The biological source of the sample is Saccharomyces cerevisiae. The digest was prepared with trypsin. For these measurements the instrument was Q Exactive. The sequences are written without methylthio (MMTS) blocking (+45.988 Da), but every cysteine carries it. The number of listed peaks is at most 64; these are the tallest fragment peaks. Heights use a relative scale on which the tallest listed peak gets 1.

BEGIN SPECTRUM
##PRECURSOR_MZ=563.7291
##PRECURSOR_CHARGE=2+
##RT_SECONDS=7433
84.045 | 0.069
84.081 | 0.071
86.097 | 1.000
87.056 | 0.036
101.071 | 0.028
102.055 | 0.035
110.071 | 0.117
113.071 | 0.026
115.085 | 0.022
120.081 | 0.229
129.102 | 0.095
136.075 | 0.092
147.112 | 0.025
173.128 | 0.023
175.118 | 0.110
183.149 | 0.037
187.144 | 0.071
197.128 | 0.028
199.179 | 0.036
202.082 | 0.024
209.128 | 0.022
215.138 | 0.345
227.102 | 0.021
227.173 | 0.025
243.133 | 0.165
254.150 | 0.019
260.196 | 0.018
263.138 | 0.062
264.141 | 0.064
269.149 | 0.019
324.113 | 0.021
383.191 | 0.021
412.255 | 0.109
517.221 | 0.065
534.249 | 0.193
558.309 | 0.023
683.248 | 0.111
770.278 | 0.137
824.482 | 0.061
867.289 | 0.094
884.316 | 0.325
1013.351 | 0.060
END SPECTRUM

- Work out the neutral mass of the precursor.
  1125.444 Da, from (m/z − 1.00728) × 2.

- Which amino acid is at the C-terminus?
  The residue is arginine (R).

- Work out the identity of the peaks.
  y1 +R 175.118
y2 +C 324.113
y4 +PL 534.249
y5 +C 683.248
y6 +S 770.278
y7 +N 884.316
y8 +E 1013.351
b2 +LE 243.133
y4-NH3 517.221
y7-NH3 867.289
a2 215.138
internal NS 202.082
Imm-E-H2O 84.045
Imm-L/I 86.097
Imm-N 87.056
Imm-E 102.055

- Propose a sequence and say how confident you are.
  LENSCPLCR - 99%

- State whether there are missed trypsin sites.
  Missed cleavages: none.

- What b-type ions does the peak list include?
  b2.

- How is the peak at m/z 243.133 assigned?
  m/z 243.133: b2, the first 2 residues (LE), charge 1+.